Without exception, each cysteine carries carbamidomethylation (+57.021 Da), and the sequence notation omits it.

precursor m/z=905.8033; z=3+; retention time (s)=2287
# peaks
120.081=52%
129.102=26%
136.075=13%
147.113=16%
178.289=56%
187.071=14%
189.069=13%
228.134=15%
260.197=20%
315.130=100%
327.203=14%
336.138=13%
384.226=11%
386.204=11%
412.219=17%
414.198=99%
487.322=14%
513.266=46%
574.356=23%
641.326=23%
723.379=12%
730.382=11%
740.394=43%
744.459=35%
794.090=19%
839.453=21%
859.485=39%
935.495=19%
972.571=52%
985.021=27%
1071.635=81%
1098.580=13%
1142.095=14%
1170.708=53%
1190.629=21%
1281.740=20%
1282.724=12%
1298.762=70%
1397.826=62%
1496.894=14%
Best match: MGFPSNIVDSAAENMIKLYNLFLK
How sure: 0.90
Chemical formula: C124H195N29O35S2; Theoretical neutral mass: 2714.3812 Da; Precursor error: +2.5 ppm; Explained intensity: 22%; From protein: Succinate--CoA ligase [ADP-forming] subunit beta, mitochondrial (Sucla2, Q9Z2I9); Residues: 226-249; Protein's organism: Mus musculus; Order taken from the database: M1-G2, N6-I7, D9-F22
Assignments: 147.113 (y1); 260.197 (y2); 935.495 (y16(2+)); 985.021 (y17(2+)); 1098.580 (y19(2+)); 1142.095 (y20(2+)); 1190.629 (y21(2+)); 794.090 (y21(3+)); 189.069 (b2); 336.138 (b3); 129.102 (y1-18); 120.081 (Imm-F); 136.075 (Imm-Y)

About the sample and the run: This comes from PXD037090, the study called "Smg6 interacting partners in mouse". Sample origin: Mus musculus. The sample: material: chromatoid body from testis; genotype: Smg6 germ-cell conditional knockout (Ngn3-Cre); extract: DDX4 immunoprecipitation (chromatoid body isolation). Proteolytic enzyme: trypsin. Measured on LTQ Orbitrap Elite (HCD).